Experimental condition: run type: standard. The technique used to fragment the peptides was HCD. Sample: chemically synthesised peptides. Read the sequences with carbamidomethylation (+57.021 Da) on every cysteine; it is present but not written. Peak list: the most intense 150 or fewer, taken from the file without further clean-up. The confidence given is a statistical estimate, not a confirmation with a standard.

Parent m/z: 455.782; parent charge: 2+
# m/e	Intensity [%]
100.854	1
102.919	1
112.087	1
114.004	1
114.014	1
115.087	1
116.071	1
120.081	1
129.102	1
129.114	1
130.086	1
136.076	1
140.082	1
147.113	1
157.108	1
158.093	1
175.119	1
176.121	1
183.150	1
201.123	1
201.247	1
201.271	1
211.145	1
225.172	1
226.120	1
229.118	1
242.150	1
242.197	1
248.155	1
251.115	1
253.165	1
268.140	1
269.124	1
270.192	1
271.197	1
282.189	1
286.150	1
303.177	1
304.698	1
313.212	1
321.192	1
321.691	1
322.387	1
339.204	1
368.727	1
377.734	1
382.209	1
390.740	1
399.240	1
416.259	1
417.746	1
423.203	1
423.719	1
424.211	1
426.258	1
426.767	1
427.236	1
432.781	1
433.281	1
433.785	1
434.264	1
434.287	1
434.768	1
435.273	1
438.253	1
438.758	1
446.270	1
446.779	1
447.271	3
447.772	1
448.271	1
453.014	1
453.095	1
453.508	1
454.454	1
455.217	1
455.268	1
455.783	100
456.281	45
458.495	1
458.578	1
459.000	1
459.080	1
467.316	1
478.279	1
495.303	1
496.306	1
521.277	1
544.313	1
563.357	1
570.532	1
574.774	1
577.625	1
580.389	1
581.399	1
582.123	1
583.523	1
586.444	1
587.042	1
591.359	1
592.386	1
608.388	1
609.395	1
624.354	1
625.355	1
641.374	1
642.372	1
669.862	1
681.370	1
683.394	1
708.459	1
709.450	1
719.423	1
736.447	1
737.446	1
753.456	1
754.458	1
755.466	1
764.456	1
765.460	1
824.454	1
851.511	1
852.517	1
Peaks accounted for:
175.119 → y1 +R
303.177 → y2 +Q
416.259 → y3 +I
641.374 → y5 +PQ
321.192 → y5(2+)
754.458 → y6 +L
377.734 → y6(2+)
270.192 → b2 +RL
495.303 → b4 +PQ
248.155 → b4(2+)
608.388 → b5 +I
304.698 → b5(2+)
736.447 → b6 +Q
368.727 → b6(2+)
157.108 → y1-H2O
158.093 → y1-NH3
286.150 → y2-NH3
253.165 → b2-NH3
478.279 → b4-NH3
591.359 → b5-NH3
719.423 → b6-NH3
129.114 → a1
242.197 → a2
580.389 → a5
446.779 → prec-H2O(2+)
447.271 → prec-NH3(2+)
455.783 → prec(2+)
183.150 → internal LP-CO
211.145 → internal LP
226.120 → internal PQ
242.150 → internal QI
339.204 → internal LPQ
112.087 → imm(R-NH3)
176.121 → y1 isotope
271.197 → b2 isotope
321.691 → y5(2+) isotope
447.772 → prec-NH3(2+) isotope
448.271 → prec-NH3(2+) 2nd isotope
456.281 → prec(2+) isotope
496.306 → b4 isotope
609.395 → b5 isotope
642.372 → y5 isotope
737.446 → b6 isotope
755.466 → y6 isotope
Sequence: RLPQIQR
Posterior probability: 95%
Elemental formula: C39H71N15O10
Intensity explained: 97%
Cleavages seen: 5 of 6
Measured neutral mass: 909.549 Da
Order not shown by the fragments: P3-Q4